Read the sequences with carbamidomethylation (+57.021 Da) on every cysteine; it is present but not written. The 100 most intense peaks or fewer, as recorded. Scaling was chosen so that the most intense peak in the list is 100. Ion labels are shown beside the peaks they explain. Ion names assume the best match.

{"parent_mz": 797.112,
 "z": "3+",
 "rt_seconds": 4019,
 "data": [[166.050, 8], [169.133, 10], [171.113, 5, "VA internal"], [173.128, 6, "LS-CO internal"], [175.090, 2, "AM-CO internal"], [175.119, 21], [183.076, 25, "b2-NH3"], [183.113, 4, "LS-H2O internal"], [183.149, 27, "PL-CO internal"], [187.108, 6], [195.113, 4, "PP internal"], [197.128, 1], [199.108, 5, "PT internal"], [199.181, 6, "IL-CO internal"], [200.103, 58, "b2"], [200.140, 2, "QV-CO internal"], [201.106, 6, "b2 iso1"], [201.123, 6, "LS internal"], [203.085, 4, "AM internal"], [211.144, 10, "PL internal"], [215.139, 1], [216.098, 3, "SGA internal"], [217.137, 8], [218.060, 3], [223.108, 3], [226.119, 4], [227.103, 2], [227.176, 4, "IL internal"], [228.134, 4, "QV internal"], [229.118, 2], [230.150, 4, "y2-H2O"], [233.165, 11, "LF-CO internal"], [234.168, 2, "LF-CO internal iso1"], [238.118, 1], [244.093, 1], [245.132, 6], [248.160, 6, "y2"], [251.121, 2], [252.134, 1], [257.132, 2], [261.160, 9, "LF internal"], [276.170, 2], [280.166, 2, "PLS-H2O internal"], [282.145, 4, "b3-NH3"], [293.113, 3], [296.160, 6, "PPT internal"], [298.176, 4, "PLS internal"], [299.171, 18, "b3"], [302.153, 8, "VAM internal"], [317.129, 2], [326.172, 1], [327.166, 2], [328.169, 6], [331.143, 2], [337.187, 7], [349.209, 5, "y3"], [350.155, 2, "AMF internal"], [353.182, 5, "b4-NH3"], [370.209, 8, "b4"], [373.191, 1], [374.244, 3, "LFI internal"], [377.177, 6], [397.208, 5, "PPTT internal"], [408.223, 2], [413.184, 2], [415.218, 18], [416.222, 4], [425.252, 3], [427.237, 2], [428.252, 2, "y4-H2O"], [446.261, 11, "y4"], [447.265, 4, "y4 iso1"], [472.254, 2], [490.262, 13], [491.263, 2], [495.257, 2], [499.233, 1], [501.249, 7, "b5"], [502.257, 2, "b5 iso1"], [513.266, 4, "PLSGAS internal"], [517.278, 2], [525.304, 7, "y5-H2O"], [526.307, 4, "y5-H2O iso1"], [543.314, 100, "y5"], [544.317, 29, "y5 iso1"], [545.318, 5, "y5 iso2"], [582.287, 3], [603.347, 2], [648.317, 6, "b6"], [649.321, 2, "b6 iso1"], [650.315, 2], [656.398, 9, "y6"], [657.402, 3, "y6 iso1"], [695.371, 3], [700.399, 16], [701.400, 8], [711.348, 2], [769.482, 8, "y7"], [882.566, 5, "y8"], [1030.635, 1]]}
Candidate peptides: {"AQVAMFPLSGASSLFILLPPTTK": "confident, 99%"}
Modifications: none | Calculated mass: 2388.3127 Da | Intensity explained: 71% | Bonds covered: 12 of 22 | Order not fixed by the main ion series: A1-Q2, P7-F15, T22-K23

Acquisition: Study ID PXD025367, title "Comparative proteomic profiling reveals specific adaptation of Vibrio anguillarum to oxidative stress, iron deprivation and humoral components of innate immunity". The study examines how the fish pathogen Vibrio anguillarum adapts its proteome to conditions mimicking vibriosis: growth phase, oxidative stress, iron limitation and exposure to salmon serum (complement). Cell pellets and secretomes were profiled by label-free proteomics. Experimental condition: organism: Vibrio anguillarum. Proteins were digested with trypsin. Peptides were fragmented with HCD and the spectra were recorded on Q Exactive.